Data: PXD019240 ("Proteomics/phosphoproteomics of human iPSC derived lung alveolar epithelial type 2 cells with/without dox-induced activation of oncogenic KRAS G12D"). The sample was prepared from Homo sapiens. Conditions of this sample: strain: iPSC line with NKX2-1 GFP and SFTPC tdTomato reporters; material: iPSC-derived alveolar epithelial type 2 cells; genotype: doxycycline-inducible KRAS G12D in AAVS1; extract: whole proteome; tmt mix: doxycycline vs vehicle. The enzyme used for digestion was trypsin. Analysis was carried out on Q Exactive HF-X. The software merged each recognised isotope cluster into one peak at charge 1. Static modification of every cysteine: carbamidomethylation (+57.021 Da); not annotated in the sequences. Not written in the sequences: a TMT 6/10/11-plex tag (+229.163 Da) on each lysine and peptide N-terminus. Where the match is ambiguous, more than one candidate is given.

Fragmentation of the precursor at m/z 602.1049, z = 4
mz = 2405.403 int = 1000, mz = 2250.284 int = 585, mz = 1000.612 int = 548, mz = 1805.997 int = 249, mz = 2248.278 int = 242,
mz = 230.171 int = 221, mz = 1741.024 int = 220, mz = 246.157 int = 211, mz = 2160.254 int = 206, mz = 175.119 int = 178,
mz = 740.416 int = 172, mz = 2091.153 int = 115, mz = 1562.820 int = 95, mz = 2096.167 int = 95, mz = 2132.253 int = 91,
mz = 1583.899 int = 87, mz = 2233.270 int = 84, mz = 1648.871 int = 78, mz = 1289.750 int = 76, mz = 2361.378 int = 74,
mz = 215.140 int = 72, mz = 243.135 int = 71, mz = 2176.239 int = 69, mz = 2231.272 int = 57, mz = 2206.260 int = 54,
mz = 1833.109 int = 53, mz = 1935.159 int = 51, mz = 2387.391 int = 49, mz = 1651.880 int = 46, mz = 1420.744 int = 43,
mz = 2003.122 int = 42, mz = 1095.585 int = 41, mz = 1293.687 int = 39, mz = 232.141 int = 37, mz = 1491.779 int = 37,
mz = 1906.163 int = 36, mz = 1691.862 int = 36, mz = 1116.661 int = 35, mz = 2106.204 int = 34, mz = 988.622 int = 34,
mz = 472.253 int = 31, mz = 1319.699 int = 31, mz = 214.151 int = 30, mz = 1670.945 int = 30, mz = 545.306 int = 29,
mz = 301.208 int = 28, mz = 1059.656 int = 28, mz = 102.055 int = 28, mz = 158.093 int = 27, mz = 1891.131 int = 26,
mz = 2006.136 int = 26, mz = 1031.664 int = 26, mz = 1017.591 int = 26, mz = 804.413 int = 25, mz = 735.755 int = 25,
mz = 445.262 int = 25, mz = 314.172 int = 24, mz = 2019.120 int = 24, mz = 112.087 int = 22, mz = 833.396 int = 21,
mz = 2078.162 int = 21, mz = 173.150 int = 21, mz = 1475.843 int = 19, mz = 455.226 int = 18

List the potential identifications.
ASGVSKATEVSKTPEAR
Confidence: 0.99

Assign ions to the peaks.
102.055 imm(E), 112.087 imm(R-NH3), 158.093 y1-NH3, 175.119 y1, 230.171 cleaved tag, 246.157 y2, 301.208 b1, 445.262 b3, 455.226 y4-NH3, 472.253 y4, 988.622 b6, 1017.591 y7, 1031.664 a7, 1059.656 b7, 1116.661 y8, 1289.750 b9, 1475.843 b11, 1833.109 b12, 2132.253 a15, 2160.254 b15, 2231.272 b16, 2405.403 prec

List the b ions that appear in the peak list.
b1, b3, b6, b7, b9, b11, b12, b15 and b16.

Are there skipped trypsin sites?
2 missed, following K6 and K12.